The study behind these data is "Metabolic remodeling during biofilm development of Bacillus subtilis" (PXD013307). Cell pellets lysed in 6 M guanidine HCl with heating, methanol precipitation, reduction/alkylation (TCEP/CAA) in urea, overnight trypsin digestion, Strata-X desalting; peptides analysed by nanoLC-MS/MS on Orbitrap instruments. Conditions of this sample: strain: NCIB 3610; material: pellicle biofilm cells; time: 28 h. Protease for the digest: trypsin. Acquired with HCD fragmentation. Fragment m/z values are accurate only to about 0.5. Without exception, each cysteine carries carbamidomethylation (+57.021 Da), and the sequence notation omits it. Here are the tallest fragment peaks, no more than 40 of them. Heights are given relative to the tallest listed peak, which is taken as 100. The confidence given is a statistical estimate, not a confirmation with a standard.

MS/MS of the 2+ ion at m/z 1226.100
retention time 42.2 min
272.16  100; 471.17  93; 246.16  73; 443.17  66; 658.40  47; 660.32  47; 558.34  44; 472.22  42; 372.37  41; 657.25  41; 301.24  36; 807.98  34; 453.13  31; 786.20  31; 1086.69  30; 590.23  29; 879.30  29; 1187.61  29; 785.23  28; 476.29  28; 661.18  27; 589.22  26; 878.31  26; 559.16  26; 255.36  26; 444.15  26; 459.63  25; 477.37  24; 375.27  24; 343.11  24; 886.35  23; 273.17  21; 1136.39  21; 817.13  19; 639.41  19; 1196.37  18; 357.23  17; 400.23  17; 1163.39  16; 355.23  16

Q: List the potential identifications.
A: KGDAVSVQTAQTEEEAFALTEAR [0.99]

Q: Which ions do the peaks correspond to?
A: y2 (246.16) | y3 (375.27) | y4 (476.29) | y5 (589.22) | y6 (660.32) | y8 (878.31) | y10 (1136.39) | b3 (301.24) | b4 (372.37) | b5 (471.17) | b6 (558.34) | b7 (657.25) | b8 (785.23) | b9 (886.35) | b13++ (658.40) | y3-H2O (357.23) | b4-NH3 (355.23) | b5-H2O (453.13) | b7-H2O (639.41) | a5 (443.17)

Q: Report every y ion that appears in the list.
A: y2, y3, y4, y5, y6, y8 and y10.

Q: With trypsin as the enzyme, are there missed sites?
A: Yes, 1; the enzyme did not cut after K1.